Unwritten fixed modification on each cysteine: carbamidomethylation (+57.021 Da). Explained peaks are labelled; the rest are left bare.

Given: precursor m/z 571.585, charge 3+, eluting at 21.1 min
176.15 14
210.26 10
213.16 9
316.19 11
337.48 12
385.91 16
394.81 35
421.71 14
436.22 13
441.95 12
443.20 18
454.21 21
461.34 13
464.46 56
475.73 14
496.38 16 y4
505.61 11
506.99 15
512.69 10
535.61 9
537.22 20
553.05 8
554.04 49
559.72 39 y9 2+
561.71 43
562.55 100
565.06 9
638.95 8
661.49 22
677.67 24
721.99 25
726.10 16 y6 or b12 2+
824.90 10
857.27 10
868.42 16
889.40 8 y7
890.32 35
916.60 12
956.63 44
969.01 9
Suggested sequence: NHQTDEVYTESFDK
Match probability: 90%
Formula: C73H105N19O29 | Theoretical neutral mass: 1711.7326 Da | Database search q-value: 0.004 | Precursor neutral mass: 1711.733 Da

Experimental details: The study's record names Acetobacterium wieringae and Anaerotignum neopropionicum DSM 3847. The sample: strain: Acetobacterium wieringae strain JM + Anaerotignum neopropionicum DSM 3847; material: cell pellet; treatment: carbon monoxide with 20 mM acetate; medium: basal medium with 1 mM formate, 0.1 g/L yeast extract, 20 mM acetate, CO/N2/CO2 (50:30:20) headspace; time: day 15; extract: SDS lysate, in-gel trypsin digest; fraction: gel slice 1. Digest: trypsin. Acquired on LTQ Orbitrap with CID. Low-resolution MS/MS; allow 0.5 m/z on fragment masses.